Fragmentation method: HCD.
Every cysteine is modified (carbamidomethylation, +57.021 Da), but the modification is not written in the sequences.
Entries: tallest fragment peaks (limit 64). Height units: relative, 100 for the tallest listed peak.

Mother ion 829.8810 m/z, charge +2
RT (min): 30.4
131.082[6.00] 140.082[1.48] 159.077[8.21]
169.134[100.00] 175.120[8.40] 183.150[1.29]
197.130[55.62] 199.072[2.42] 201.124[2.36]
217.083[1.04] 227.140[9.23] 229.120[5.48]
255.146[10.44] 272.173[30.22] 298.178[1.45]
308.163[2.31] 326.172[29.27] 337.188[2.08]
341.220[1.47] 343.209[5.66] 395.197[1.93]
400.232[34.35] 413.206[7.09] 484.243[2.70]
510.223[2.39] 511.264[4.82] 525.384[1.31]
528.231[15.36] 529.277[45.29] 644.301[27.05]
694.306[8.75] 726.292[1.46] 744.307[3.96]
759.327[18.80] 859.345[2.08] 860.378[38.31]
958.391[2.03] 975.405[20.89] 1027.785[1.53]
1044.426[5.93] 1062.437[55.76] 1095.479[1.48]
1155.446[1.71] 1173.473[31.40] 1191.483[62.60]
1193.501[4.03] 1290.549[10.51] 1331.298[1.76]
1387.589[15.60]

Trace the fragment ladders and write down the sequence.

The neutral mass of the precursor (m/z 829.8810, 2+) is 1657.747 Da.

y series | from C-terminus | start H2O + H+ (19.018):
y1 175.120: +156.102 = R
y2 272.173: +97.053 = P
y3 343.209: +71.036 = A
y4 400.232: +57.023 = G
y5 529.277: +129.045 = E
y6 644.301: +115.024 = D
y7 759.327: +115.026 = D
y8 860.378: +101.051 = T
y9 975.405: +115.027 = D
y10 1062.437: +87.032 = S
y11 1191.483: +129.046 = E
y12 1290.549: +99.066 = V
Subtracting the last y ion from MH+: 368.21 = a gap that this step does not resolve

Reading the b ions from the N-terminus, with a proton (1.007) as the start:
b2 159.077: +158.070 = possibly A + S, or G + T
b(n) 1387.589: +1228.512 = a gap that this step does not resolve
Remainder from the last b ion to MH+ minus water: 253.16 = possibly P + R

Joining the ladders at b 159.077 and y 1290.549: 210.14 = possibly L/I + P

Together the steps give {158.070}{210.14}VESDTDDEGAPR, with each open stretch written as its mass.

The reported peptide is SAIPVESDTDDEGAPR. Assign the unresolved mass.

158.070 = SA (calculated 158.069)
210.14 = IP (calculated 210.137)
The whole peptide comes to 1657.743 Da, against 1657.747 measured.

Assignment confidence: firm, 99%
Annotated peaks:
169.134 int PV-CO
1191.483 y11
1062.437 y10
197.130 int PV
529.277 y5
860.378 y8
400.232 y4
1173.473 y11-H2O
272.173 y2
326.172 int PVE
644.301 y6
975.405 y9
759.327 y7
1387.589 b14
528.231 int PVESD
1290.549 y12
255.146 y2-NH3
694.306 y13++
175.120 y1
159.077 b2
413.206 int PVES
131.082 a2
1044.426 y10-H2O
343.209 y3
229.120 int VE
511.264 y5-H2O
199.072 int ES-H2O
201.124 int VE-CO
308.163 int PVE-H2O
217.083 int ES